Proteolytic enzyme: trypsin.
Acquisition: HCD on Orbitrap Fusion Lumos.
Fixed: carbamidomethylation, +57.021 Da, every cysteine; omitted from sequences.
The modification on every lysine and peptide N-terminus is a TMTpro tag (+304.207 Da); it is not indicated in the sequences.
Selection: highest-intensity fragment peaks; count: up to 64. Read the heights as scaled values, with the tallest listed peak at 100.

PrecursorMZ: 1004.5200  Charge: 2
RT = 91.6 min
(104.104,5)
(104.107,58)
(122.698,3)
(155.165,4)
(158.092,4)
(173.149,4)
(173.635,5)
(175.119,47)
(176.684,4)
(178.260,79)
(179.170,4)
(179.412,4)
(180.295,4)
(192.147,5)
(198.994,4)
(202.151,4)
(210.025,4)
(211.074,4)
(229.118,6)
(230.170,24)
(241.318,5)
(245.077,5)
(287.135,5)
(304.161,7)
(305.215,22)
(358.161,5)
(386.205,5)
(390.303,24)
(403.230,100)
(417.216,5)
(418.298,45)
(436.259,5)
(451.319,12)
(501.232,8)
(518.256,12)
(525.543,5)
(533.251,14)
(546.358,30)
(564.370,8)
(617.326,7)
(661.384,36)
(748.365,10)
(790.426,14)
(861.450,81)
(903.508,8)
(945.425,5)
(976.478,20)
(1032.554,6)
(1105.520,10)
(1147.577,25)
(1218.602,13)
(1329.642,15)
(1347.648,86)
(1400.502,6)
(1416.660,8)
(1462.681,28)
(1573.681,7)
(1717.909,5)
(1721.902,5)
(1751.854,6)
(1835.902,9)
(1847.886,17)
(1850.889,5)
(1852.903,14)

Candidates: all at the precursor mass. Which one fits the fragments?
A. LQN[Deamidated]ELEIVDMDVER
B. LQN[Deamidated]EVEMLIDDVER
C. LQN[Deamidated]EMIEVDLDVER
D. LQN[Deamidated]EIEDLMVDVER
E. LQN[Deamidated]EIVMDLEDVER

Selected: D, LQN[Deamidated]EIEDLMVDVER.

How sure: 99%
Labelled peaks:
- y1-NH3, 158.092
- y1, 175.119
- int(DL), 229.118
- int(N[Deamidated]E), 245.077
- y2-NH3, 287.135
- y2, 304.161
- whole tag, 305.215
- int(N[Deamidated]EI), 358.161
- y3-NH3, 386.205
- a1, 390.303
- y3, 403.230
- b1, 418.298
- y4-NH3, 501.232
- y4, 518.256
- b2, 546.358
- y5, 617.326
- b3, 661.384
- y6, 748.365
- b4, 790.426
- y7, 861.450
- b5, 903.508
- y8, 976.478
- b6, 1032.554
- y9, 1105.520
- b7, 1147.577
- y10, 1218.602
- y11-H2O, 1329.642
- y11, 1347.648
- y12, 1462.681